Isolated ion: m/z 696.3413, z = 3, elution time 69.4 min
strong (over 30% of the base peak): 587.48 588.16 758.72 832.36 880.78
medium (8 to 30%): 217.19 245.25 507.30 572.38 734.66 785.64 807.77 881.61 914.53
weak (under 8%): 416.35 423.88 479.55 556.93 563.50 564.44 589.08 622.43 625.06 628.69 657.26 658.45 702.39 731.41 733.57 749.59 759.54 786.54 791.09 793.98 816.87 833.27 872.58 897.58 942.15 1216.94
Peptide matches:
  C[Pyro-carbamidomethyl]ALPFIFRGKEYDSC[Carbamidomethyl]IK, 0.40
Observed mass: 2086.002 Da
Ions assigned: 245.25 y4-H2O++; 507.30 y4; 572.38 b5; 587.48 b10++; 622.43 y5; 628.69 y10++; 733.57 b12++; 749.59 y12-H2O++; 758.72 y12++; 785.64 y6; 786.54 y6 M+1; 791.09 b13++; 832.36 y13++; 880.78 y14++; 914.53 y7

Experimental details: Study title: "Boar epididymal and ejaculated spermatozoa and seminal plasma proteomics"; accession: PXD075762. Organism of origin: Sus scrofa domesticus. Experimental condition: strain: Pietrain; material: ejaculated spermatozoa; health: mature fertile; fraction: gel band 18; extract: SDS extraction, SDS-PAGE in-gel tryptic digest. The digesting enzyme was trypsin. Mass spectrometer LTQ Orbitrap Velos, fragmentation CID. Fragments were measured at unit resolution, so match them within 0.5 m/z.